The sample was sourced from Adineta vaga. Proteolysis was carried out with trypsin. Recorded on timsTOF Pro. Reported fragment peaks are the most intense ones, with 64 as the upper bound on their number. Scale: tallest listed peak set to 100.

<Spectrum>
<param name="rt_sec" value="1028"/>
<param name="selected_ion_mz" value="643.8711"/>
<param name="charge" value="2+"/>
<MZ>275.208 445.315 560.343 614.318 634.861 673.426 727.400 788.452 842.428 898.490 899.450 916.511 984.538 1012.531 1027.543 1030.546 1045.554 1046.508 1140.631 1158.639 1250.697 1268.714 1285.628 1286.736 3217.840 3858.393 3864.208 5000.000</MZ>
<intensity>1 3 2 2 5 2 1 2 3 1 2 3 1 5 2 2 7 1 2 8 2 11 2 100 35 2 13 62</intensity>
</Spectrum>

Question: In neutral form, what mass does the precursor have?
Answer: Mass (neutral) 1285.728 Da, computed as (m/z − 1.00728) × 2.

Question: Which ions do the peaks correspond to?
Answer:
275.208  y2
445.315  y4
560.343  y5
673.426  y6
788.452  y7
916.511  y8
1045.554  y9
1158.639  y10
614.318  b5
727.400  b6
842.428  b7
899.450  b8
1012.531  b9
1140.631  b10
1027.543  y9-H2O
984.538  a9
634.861  prec-H2O^2+
1286.736  prec

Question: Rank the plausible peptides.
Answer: KLEQDIDGLKK - high, 98%